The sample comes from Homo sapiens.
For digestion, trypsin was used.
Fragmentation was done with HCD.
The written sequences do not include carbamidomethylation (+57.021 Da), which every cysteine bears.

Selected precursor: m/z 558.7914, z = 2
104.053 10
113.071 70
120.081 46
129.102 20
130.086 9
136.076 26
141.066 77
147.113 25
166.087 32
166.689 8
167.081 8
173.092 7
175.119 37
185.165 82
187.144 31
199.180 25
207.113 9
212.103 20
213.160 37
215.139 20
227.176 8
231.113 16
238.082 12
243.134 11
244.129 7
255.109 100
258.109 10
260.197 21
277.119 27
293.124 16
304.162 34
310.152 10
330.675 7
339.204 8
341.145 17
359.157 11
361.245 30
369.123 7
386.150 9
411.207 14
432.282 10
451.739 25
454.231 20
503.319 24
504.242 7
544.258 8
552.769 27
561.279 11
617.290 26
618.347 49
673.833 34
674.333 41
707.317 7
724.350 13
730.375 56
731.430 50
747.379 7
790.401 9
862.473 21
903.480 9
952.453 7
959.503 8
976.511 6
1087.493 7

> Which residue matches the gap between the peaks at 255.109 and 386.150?
Observed difference: 131.041. Matching residue: methionine (M). Residue mass: 131.040.

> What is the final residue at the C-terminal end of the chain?
Lysine, K.

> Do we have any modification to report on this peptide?
Yes, it carries carbamylation on the N-terminus.

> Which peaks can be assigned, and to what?
b2 = 255.109, b1 = 141.066, a1 = 113.071, y7 = 731.430, y6 = 618.347, y3 = 361.245, y1 = 147.113, y5 = 503.319, y8 = 862.473, y2 = 260.197, y1-18 = 129.102, b2-17 = 238.082, internal DAAT = 359.157, immonium M = 104.053, y4 = 432.282, internal DAA = 258.109, b3 = 386.150, y1-17 = 130.086, b3-17 = 369.123, b9-18 = 952.453, internal AAT = 244.129, y9 = 976.511

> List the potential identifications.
{"(carb)-PNMIDAATLK": "near certain"}

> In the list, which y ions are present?
y1, y2, y3, y4, y5, y6, y7, y8 and y9.

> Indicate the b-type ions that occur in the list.
b1, b2 and b3.

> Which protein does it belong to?
Fibrinogen gamma chain (FGG, P02679), residues 102 to 111.

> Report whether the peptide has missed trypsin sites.
None present.